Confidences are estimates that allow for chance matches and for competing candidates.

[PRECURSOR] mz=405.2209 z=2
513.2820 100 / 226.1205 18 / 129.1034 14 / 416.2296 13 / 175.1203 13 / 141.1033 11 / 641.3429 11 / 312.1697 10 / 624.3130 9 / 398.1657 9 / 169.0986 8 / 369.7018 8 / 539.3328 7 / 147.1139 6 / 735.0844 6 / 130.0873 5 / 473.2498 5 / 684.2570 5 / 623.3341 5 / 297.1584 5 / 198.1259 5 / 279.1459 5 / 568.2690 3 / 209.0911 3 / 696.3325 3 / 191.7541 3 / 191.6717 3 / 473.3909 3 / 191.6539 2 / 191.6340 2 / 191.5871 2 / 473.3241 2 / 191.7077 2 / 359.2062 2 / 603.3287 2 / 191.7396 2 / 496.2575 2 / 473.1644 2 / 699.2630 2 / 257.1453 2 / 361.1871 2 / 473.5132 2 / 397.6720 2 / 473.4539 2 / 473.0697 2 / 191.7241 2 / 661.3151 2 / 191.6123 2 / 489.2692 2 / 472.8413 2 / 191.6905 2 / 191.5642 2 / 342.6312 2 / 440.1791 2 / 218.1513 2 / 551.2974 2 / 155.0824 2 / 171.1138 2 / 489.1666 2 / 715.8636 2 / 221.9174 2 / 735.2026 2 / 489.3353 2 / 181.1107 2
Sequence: APQPGPSR 99%
PTMs: none
Calculated mass: 808.4192 Da
Source protein: Regulator of telomere elongation helicase 1 (RTEL1, Q9NZ71)
Location: 1163-1170
Precursor neutral mass: 808.427 Da
Order not fixed by the main ion series: P6-S7
Peak assignments:
| m/z | ion |
|---|---|
| 175.1203 | y1 |
| 359.2062 | y3 |
| 416.2296 | y4 |
| 513.2820 | y5 |
| 257.1453 | y5²⁺ |
| 641.3429 | y6 |
| 369.7018 | y7²⁺ |
| 169.0986 | b2 |
| 297.1584 | b3 |
| 496.2575 | y5-NH3 |
| 623.3341 | y6-H2O |
| 624.3130 | y6-NH3 |
| 312.1697 | y6-H2O²⁺ |
| 361.1871 | y7-NH3²⁺ |
| 279.1459 | b3-H2O |
| 141.1033 | a2 |
| 155.0824 | internal PG |
| 198.1259 | internal PQ-CO |
| 226.1205 | internal PQ |

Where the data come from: Source organism: Homo sapiens. Streptavidin then S-protein bead tandem affinity purification from HEK293T lysates; SDS-PAGE, in-gel trypsin digestion; nanoLC (Reprosil C18, 75-min gradient) on Q Exactive Plus, data-dependent MS/MS. The sample: strain: HEK293T; material: cells; treatment: mitomycin C; dose: 100 ng/ml; time: 24 h; extract: tandem affinity purification (streptavidin and S-protein beads). Enzymatic digestion was performed using trypsin. Acquired with HCD fragmentation.